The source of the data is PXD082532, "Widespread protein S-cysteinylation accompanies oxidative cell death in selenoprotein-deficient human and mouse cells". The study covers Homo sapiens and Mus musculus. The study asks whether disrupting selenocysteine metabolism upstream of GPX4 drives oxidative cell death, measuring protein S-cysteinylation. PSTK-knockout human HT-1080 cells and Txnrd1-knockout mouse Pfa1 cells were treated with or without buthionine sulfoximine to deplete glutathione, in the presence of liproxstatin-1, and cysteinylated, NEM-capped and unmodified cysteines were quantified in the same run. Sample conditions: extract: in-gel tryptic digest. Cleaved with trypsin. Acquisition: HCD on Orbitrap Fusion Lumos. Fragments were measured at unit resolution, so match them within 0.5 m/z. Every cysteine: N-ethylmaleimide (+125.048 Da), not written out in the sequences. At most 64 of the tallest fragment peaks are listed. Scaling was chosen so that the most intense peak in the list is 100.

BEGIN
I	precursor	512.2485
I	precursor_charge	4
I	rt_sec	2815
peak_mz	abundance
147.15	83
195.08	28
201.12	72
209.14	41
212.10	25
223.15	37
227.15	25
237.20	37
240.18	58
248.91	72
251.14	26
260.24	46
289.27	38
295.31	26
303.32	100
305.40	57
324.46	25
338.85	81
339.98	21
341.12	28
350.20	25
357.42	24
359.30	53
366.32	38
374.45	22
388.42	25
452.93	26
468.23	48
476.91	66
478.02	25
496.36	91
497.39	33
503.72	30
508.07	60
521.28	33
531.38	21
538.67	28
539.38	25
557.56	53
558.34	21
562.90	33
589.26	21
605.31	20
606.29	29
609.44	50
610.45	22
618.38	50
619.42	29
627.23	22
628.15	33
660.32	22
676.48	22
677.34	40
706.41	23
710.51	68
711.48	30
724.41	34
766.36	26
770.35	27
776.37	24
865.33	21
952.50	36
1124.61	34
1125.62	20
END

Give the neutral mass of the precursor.
Evaluating 4 × (m/z − 1.00728) gives 2044.965 Da.

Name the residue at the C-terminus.
The residue is lysine (K).

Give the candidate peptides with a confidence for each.
QQTQHAVEGDCDIHVLK 99%

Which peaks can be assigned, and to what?
147.15 (y1+), 248.91 (y4++), 260.24 (y2+), 305.40 (y5++), 359.30 (y3+), 452.93 (b8-H2O++), 468.23 (b4-H2O+), 476.91 (y7++), 496.36 (y4+), 497.39 (y4+ isotope), 508.07 (p-H2O++++), 521.28 (y13+++), 562.90 (y9++), 605.31 (b5-H2O+), 606.29 (b5-NH3+), 609.44 (y5+), 610.45 (y5+ isotope), 627.23 (y10++), 706.41 (y6-H2O+), 724.41 (y6+), 952.50 (y7+), 1124.61 (y9+), 1125.62 (y9+ isotope)